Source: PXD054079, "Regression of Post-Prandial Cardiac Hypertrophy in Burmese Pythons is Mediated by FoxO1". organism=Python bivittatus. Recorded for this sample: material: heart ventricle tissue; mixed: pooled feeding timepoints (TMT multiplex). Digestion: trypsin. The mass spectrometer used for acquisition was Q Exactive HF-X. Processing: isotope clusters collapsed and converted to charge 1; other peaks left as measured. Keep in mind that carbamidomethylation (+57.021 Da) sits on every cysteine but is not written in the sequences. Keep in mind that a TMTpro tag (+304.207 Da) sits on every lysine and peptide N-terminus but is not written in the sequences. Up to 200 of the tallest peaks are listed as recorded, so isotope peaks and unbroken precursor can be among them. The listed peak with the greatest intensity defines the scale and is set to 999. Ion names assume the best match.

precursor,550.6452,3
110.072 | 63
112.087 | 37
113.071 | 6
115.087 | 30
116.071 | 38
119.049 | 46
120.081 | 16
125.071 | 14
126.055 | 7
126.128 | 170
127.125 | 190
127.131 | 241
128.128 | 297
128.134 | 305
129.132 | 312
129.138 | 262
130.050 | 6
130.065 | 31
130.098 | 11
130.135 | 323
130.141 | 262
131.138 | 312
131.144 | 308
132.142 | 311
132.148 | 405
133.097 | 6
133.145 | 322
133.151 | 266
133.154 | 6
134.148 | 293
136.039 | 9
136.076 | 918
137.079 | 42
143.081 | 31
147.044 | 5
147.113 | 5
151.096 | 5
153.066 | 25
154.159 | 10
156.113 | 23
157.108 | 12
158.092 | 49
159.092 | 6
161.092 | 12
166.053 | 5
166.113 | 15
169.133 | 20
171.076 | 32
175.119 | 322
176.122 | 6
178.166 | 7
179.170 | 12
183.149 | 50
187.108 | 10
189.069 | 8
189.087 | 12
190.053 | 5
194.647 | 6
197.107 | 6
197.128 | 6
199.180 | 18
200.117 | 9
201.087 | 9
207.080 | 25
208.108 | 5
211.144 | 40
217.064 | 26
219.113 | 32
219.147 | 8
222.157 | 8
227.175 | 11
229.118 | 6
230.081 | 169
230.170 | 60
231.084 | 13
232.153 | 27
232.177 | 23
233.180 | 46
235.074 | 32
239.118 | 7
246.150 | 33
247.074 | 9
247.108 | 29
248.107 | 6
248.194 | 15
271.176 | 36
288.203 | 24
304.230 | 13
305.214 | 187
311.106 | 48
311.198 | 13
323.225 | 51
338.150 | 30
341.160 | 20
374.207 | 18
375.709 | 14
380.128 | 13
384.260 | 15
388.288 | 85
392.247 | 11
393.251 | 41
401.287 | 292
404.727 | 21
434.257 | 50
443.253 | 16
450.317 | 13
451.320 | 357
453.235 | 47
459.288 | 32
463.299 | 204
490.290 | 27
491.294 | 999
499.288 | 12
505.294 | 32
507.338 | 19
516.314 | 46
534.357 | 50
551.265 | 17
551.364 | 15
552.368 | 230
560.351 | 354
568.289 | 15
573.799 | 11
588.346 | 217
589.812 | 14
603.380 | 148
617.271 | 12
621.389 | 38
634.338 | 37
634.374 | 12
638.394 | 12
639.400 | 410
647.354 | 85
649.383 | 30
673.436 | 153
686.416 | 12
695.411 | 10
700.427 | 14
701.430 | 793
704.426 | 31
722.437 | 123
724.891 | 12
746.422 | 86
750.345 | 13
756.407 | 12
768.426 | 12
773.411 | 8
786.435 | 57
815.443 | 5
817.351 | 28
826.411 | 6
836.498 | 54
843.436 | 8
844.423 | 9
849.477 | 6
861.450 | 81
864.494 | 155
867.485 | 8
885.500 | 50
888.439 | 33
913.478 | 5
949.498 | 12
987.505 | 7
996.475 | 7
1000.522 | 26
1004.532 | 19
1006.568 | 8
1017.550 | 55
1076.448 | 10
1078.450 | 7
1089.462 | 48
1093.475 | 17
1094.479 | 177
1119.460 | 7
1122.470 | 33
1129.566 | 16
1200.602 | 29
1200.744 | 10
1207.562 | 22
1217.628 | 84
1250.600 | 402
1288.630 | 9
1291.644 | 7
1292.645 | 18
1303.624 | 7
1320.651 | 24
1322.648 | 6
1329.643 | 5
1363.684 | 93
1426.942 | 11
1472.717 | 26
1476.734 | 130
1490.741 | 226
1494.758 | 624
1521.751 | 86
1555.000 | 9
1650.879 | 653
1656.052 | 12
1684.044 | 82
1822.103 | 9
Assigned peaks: {"126.128": "reporter ion", "127.125": "reporter ion", "127.131": "reporter ion", "128.128": "reporter ion", "128.134": "reporter ion", "129.132": "reporter ion", "129.138": "reporter ion", "130.135": "reporter ion", "130.141": "reporter ion", "131.138": "reporter ion", "131.144": "reporter ion", "132.142": "reporter ion", "132.148": "reporter ion", "133.145": "reporter ion", "133.151": "reporter ion", "133.154": "reporter ion", "134.148": "reporter ion", "136.076": "imm. Y", "137.079": "imm. Y isotope", "159.092": "imm. W", "161.092": "int(ST-CO)", "171.076": "int(ST-H2O)", "183.149": "int(PL-CO)", "189.087": "int(ST)", "207.080": "int(M(+15.99)S-CO)", "211.144": "int(PL)", "217.064": "int(M(+15.99)S-H2O)", "235.074": "int(M(+15.99)S)", "305.214": "intact tag", "311.106": "int(YM(+15.99))", "311.198": "y3-H2O 2+", "374.207": "int(PLY)", "451.320": "y1", "463.299": "a1", "491.294": "b1", "534.357": "y2-H2O", "552.368": "y2", "560.351": "a2", "588.346": "b2", "621.389": "y3-H2O", "639.400": "y3", "673.436": "a3", "701.430": "b3", "722.437": "y4-CH4SO", "768.426": "y4-H2O", "786.435": "y4", "836.498": "a4", "864.494": "b4", "885.500": "y5-CH4SO", "949.498": "y5"}
Likeliest peptide: WPLYM(+15.99)STK
Confidence in the match: near certain
Modified residues: oxidation on M5; Monoisotopic mass: 1648.9144 Da; Precursor error: -0.4 ppm; Share of listed intensity explained: 62%; Order not fixed by the main ion series: none